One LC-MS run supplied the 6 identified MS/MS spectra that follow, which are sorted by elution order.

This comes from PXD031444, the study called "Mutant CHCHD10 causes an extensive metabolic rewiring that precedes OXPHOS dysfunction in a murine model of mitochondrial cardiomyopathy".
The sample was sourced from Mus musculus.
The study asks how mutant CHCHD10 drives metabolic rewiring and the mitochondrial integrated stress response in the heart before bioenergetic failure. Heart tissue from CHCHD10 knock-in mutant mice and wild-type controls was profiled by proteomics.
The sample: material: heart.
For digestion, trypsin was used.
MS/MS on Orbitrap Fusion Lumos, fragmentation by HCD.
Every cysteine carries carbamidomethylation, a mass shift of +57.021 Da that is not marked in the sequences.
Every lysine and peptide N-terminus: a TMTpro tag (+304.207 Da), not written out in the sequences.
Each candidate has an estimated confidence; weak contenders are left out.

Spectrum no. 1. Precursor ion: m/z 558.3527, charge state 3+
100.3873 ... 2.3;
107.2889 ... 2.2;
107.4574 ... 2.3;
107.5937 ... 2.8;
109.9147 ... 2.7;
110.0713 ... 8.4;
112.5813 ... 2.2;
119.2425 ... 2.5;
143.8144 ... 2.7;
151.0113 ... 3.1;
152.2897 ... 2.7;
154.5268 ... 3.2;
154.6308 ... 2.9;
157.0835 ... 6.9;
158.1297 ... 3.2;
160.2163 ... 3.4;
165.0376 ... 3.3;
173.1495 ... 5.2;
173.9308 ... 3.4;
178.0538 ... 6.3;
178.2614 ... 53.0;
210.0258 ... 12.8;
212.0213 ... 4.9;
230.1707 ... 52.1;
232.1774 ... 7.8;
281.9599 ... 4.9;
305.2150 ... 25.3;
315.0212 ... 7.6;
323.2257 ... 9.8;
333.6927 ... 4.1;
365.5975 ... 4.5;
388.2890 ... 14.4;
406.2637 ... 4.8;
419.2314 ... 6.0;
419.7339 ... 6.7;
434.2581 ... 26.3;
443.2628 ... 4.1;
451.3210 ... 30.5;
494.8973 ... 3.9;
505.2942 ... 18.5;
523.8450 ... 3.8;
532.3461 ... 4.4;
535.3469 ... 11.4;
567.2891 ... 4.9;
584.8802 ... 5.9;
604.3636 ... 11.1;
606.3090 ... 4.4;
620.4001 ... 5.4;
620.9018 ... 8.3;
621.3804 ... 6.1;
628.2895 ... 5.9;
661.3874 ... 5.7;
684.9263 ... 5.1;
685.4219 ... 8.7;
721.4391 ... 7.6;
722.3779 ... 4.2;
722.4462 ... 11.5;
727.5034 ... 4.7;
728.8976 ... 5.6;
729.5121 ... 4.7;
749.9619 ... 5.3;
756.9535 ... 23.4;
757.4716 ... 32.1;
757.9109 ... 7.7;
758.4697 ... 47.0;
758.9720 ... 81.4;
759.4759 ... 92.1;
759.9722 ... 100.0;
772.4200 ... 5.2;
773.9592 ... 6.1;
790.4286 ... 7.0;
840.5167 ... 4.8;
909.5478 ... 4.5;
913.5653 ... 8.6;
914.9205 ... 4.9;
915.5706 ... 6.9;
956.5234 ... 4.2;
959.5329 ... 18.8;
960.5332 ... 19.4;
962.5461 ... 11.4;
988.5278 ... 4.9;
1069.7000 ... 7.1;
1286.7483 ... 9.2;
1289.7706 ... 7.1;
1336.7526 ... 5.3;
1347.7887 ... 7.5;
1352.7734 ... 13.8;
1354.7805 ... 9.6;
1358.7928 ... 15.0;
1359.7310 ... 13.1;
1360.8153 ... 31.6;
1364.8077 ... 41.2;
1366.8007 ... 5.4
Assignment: EAVGEKK
ID confidence: probable
Explained intensity: 13%
From protein: Mitochondrial inner membrane m-AAA protease component AFG3L2 (Afg3l2, Q8JZQ2)
Measured neutral mass: 1672.036 Da
Residues the ladder does not order: none
Identified fragments: 305.22 tag ion; 406.26 a1; 434.26 b1; 451.32 y1; 505.29 b2; 535.35 y4++; 584.88 y5++; 604.36 b3; 620.40 y6++; 661.39 b4; 772.42 b5-H2O; 790.43 b5

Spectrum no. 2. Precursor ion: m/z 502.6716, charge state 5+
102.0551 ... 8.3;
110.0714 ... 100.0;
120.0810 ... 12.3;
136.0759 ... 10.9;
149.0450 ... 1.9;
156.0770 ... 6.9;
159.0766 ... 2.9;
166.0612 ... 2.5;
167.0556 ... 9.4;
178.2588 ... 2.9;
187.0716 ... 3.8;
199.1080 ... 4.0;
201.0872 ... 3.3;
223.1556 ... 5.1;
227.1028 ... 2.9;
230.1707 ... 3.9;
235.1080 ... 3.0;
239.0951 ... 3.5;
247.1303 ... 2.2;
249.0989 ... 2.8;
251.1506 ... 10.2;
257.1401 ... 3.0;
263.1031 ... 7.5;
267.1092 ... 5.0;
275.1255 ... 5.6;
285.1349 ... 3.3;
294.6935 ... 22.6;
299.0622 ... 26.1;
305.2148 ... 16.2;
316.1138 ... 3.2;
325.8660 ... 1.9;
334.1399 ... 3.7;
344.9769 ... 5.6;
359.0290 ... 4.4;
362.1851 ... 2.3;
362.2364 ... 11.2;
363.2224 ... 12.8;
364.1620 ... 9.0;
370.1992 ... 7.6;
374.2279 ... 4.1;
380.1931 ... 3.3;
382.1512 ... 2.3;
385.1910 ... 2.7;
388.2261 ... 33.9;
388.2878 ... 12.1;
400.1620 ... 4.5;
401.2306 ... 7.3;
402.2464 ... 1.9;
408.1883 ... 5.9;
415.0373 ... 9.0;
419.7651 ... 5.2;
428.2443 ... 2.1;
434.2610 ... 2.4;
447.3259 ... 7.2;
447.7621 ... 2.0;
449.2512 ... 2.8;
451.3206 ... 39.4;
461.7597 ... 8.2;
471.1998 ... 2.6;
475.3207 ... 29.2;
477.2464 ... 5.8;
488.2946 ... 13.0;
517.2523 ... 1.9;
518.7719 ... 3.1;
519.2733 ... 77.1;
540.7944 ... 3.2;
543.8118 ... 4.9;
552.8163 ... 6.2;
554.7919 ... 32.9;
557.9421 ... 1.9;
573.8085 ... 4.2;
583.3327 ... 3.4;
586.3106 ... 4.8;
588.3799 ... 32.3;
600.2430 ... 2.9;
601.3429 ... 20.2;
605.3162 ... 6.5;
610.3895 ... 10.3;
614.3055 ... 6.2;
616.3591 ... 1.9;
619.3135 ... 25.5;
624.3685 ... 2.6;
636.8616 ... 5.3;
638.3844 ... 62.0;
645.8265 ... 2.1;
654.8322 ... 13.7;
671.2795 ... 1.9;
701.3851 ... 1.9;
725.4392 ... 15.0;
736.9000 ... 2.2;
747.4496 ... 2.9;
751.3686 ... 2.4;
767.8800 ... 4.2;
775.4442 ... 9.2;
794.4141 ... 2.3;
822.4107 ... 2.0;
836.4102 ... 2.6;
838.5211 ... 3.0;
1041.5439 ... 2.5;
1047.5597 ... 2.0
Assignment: GLYHFDAEAPEHLHHK
ID confidence: confident
Explained intensity: 83%
From protein: Nebulette (Nebl, Q0II04)
Measured neutral mass: 2508.322 Da
Residues the ladder does not order: none
Identified fragments: 102.06 imm(E); 110.07 imm(H); 120.08 imm(F); 136.08 imm(Y); 159.08 internal DA-CO; 187.07 internal DA; 199.11 internal PE-CO; 201.09 internal AE; 223.16 internal HL-CO; 227.10 internal PE; 235.11 internal FD-CO; 247.13 internal HH-CO; 249.10 internal EH-H2O; 251.15 internal HL; 257.14 internal HF-CO; 263.10 internal FD; 267.11 internal EH; 275.13 internal HH; 285.13 internal HF; 294.69 y2++; 305.21 tag ion; 316.11 internal DAE; 325.87 y5+++; 334.14 internal FDA; 362.19 internal EHL-H2O; 362.24 b1; 363.22 y3++; 364.16 internal PEH; 380.19 internal EHL; 388.23 b4++; 400.16 internal HFD; 401.23 y7+++; 419.77 y4++; 447.33 a2; 451.32 y1; 461.76 b5++; 471.20 internal HFDA; 475.32 b2; 477.25 internal PEHL; 488.29 y5++; 517.25 internal EHLH; 519.27 b6++; 543.81 y6-H2O++; 552.82 y6++; 554.79 b7++; 557.94 b12+++; 588.38 y2; 601.34 y7++; 610.39 a3; 614.31 internal PEHLH; 619.31 b8++; 636.86 y8++; 638.38 b3; 645.83 b9-H2O++; 654.83 b9++; 701.39 y9++; 725.44 y3; 736.90 y10++; 747.45 a4; 751.37 internal PEHLHH; 767.88 b11++; 775.44 b4; 794.41 y11++; 836.41 b12++; 838.52 y4

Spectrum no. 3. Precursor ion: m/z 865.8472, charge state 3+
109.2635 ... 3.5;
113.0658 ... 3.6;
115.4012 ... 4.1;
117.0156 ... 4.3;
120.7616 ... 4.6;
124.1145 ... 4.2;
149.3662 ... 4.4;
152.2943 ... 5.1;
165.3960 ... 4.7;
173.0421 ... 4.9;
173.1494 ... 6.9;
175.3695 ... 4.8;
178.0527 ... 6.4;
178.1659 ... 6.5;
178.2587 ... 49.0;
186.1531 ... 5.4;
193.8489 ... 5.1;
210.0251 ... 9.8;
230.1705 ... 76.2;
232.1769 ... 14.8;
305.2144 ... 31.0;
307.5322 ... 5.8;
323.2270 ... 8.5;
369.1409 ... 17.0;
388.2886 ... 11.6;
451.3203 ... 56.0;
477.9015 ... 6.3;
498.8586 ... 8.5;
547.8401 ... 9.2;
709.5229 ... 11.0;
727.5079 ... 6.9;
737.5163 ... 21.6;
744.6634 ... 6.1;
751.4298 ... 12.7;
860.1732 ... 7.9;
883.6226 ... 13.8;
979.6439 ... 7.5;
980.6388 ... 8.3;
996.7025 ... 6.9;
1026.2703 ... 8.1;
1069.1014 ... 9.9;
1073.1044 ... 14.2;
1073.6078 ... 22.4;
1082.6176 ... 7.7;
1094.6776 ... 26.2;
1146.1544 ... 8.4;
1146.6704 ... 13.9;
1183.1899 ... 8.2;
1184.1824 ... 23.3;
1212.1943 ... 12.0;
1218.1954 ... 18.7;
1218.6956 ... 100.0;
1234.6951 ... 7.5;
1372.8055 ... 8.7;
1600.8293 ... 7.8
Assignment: KLEDECSELKK
ID confidence: confident
Explained intensity: 34%
Measured neutral mass: 2594.520 Da
Residues the ladder does not order: L2-E3, C6-E8
Identified fragments: 305.21 tag ion; 451.32 y1; 498.86 y3++; 547.84 b4++; 709.52 a1; 737.52 b1; 751.43 y7++; 860.17 p-NH3+++; 883.62 y2; 979.64 b3; 980.64 b3 13C; 996.70 y3; 1073.10 b10++; 1073.61 b10++ 13C; 1094.68 b4; 1372.81 y6

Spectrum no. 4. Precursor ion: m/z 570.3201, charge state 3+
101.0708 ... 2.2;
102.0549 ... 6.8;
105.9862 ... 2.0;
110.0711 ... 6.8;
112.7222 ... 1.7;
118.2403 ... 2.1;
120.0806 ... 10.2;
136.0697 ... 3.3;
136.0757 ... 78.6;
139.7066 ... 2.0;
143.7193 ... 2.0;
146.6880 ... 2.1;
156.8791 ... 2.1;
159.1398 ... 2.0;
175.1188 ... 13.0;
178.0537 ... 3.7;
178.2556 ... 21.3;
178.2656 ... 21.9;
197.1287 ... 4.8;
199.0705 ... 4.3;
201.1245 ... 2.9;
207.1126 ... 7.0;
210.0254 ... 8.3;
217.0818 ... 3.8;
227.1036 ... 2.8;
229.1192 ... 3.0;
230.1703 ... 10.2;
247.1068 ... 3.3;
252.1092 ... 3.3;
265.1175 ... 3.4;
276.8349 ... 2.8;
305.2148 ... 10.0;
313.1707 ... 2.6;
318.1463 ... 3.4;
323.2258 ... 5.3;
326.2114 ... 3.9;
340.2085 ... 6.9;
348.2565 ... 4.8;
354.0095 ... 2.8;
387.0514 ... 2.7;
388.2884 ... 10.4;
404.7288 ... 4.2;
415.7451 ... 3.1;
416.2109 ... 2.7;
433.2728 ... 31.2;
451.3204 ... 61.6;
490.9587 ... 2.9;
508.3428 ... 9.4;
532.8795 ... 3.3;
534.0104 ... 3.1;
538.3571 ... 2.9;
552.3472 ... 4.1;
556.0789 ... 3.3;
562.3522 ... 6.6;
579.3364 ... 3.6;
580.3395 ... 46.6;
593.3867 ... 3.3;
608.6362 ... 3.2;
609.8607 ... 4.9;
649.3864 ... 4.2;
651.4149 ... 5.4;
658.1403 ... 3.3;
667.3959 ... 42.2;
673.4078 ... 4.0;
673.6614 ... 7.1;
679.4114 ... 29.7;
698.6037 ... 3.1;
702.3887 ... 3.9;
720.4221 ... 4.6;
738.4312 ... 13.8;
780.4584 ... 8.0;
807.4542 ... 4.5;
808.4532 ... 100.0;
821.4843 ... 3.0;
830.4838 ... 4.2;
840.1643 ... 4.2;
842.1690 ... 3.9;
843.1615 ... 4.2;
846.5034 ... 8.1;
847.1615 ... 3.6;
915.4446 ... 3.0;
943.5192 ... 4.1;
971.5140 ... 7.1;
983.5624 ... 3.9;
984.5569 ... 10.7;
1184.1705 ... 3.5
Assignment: QFVEYASEK
ID confidence: confident
Explained intensity: 62%
From protein: Mitofusin-2 (Mfn2, Q80U63)
Measured neutral mass: 1707.938 Da
Residues the ladder does not order: S7-E8
Identified fragments: 101.07 imm(Q); 102.05 imm(E); 120.08 imm(F); 136.08 imm(Y); 199.07 internal SE-H2O; 201.12 internal VE-CO; 217.08 internal SE; 229.12 internal VE; 305.21 tag ion; 433.27 b1; 451.32 y1; 552.35 a2; 562.35 y2-H2O; 580.34 b2; 649.39 y3-H2O; 651.41 a3; 667.40 y3; 679.41 b3; 720.42 y4-H2O; 738.43 y4; 780.46 a4; 808.45 b4; 943.52 a5; 971.51 b5

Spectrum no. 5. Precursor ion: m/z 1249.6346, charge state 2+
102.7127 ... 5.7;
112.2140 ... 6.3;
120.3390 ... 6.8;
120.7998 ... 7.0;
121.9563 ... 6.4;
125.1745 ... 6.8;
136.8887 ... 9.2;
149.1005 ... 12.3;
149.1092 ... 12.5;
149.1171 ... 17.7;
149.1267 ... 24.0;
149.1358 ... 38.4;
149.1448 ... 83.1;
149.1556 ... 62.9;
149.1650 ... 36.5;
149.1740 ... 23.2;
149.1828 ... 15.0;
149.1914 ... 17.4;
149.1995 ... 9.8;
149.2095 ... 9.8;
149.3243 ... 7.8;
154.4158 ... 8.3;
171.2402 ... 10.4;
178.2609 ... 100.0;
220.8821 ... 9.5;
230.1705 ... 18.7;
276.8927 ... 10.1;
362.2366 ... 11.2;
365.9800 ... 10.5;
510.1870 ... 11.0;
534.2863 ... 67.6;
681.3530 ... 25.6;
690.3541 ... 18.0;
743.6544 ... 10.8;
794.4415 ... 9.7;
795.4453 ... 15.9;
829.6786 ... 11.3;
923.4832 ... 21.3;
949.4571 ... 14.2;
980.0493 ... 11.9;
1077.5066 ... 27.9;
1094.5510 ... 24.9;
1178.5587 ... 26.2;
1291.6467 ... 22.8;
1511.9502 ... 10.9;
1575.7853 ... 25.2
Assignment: GGDFLEGNIITGAQMSQVNSR
ID confidence: confident
Explained intensity: 31%
Measured neutral mass: 2497.255 Da
Residues the ladder does not order: G2-D3, G7-N8, G12-A13, Q14-M15, S16-R21
Identified fragments: 362.24 b1; 534.29 b3; 681.35 b4; 690.35 y6; 794.44 b5; 923.48 b6; 949.46 y8; 1077.51 y10; 1094.55 b8; 1178.56 y11; 1291.65 y12; 1575.79 y15

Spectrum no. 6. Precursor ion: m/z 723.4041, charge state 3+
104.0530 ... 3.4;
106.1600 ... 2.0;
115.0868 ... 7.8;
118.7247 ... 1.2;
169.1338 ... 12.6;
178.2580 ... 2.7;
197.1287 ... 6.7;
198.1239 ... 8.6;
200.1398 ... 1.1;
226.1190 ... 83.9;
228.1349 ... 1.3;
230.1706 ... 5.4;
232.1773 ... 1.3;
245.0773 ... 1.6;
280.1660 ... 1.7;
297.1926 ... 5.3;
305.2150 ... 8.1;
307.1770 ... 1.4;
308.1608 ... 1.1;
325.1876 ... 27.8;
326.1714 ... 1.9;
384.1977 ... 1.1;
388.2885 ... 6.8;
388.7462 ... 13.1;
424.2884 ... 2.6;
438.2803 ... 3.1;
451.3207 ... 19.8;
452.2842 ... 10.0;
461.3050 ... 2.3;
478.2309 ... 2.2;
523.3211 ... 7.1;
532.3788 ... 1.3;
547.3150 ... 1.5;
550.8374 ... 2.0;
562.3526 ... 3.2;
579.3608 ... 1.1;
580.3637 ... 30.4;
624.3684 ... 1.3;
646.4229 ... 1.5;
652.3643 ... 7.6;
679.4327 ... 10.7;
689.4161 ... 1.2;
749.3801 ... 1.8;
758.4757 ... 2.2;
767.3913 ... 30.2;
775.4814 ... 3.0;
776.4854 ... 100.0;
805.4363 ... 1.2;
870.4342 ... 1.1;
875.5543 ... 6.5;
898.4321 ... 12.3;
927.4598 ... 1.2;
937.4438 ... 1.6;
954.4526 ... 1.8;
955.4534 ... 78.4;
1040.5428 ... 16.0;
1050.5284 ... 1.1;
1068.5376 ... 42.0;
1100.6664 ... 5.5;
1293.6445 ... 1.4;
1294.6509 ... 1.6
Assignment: FAEDMGIPQVPVEK
ID confidence: confident
Explained intensity: 91%
From protein: Isoaspartyl peptidase/L-asparaginase (Asrgl1, Q8C0M9)
Measured neutral mass: 2167.190 Da
Residues the ladder does not order: P8-Q9
Identified fragments: 104.05 imm(M); 169.13 internal VP-CO; 197.13 internal VP; 198.12 internal PQ-CO; 200.14 internal QV-CO; 226.12 internal PQ; 228.13 internal QV; 245.08 internal ED; 305.22 tag ion; 308.16 internal PVE-H2O; 325.19 internal PQV; 326.17 internal PVE; 388.75 y4++; 424.29 a1; 438.28 y5++; 451.32 y1; 452.28 b1; 523.32 b2; 550.84 y7++; 562.35 y2-H2O; 580.36 y2; 624.37 a3; 652.36 b3; 679.43 y3; 749.38 b4-H2O; 758.48 y4-H2O; 767.39 b4; 776.49 y4; 870.43 a5; 875.55 y5; 898.43 b5; 927.46 a6; 937.44 b6-H2O; 955.45 b6; 1040.54 a7; 1050.53 b7-H2O; 1068.54 b7; 1100.67 y7; 1293.64 b9; 1294.65 b9 13C